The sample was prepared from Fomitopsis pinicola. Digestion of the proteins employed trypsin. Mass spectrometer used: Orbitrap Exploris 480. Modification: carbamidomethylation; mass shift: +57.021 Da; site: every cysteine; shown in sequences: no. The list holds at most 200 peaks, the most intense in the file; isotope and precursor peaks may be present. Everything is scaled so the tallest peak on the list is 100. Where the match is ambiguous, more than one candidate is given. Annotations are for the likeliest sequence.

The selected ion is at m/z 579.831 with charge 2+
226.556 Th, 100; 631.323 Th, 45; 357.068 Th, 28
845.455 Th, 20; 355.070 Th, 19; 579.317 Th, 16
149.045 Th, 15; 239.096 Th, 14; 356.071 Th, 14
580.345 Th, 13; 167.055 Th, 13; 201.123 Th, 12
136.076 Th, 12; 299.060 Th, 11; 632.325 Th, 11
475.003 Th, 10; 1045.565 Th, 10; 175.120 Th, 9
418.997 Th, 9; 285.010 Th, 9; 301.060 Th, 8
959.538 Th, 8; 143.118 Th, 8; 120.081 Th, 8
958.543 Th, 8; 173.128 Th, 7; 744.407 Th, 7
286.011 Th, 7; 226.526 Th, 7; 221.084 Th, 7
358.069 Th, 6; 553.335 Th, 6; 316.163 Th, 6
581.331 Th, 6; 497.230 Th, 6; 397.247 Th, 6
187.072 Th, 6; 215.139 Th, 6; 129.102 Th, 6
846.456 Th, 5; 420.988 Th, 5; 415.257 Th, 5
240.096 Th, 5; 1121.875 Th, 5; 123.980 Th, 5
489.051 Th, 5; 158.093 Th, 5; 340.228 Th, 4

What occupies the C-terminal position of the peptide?
Arginine, i.e. R.

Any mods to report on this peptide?
No, none.

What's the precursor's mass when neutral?
M = (m/z − 1.00728) × 2 = 1157.647 Da.

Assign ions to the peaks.
175.120 y(1) +R, 631.323 y(5), 316.163 y(5) 2+, 744.407 y(6) +L, 845.455 y(7) +T, 958.543 y(8) +L, 1045.565 y(9) +S, 201.123 b(2) +LS, 415.257 b(4) +LT, 158.093 y(1)-NH3, 397.247 b(4)-H2O, 173.128 a(2), 632.325 y(5) 13C, 846.456 y(7) 13C, 959.538 y(8) 13C

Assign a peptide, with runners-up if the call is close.
LSLTLPVMER
Estimated probability: 99%

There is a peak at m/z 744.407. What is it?
m/z 744.407 is due to y(6), that is, the last 6 residues (LPVMER), charge 1+.

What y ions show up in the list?
y1, y5, y6, y7, y8 and y9.